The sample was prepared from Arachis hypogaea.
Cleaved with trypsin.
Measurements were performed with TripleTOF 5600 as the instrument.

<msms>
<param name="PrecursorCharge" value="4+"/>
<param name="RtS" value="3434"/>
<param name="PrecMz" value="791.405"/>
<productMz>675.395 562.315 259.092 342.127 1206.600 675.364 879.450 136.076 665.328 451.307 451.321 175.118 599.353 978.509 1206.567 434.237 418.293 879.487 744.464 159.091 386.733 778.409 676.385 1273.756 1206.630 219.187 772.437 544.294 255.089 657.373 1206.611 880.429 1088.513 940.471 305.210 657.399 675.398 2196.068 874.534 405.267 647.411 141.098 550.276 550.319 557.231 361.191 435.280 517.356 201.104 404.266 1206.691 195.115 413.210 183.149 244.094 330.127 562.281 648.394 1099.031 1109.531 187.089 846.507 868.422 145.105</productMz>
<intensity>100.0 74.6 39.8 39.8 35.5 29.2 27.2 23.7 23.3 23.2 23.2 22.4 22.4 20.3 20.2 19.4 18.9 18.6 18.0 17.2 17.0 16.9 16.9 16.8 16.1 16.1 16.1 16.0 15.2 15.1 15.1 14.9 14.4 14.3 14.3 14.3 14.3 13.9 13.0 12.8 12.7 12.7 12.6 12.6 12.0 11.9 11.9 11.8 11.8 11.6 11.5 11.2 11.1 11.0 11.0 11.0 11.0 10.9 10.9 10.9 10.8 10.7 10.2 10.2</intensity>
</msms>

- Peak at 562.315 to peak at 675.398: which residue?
  The spacing of 113.083 matches leucine or isoleucine (L/I), whose residue mass is 113.084.

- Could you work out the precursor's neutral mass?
  Mass (neutral) 3161.591 Da, computed as (m/z − 1.00728) × 4.

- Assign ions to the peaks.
  y1 175.12
tag ion 305.21
internal-DVD 330.13
internal-PED 342.13
y3 435.28
b2-18 544.29
b2 562.32
internal-PPPPPL 599.35
a3 647.41
b3-18 657.40
y5 665.33
b3 675.40
b4 772.44
y6 778.41
y7 879.45
y8 978.51
y19^2+ 1099.03
y10 1206.61
b9 1273.76

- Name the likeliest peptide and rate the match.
  [iTRAQ8plex]-EQLPPPPPLPEDVDQPMVTLDDLFR (0.99)

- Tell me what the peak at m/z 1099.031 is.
  The ion y19^2+ accounts for m/z 1099.031: the last 19 residues (PPLPEDVDQPMVTLDDLFR), charge 2+.

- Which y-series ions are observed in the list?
  y1, y3, y5, y6, y7, y8, y10 and y19.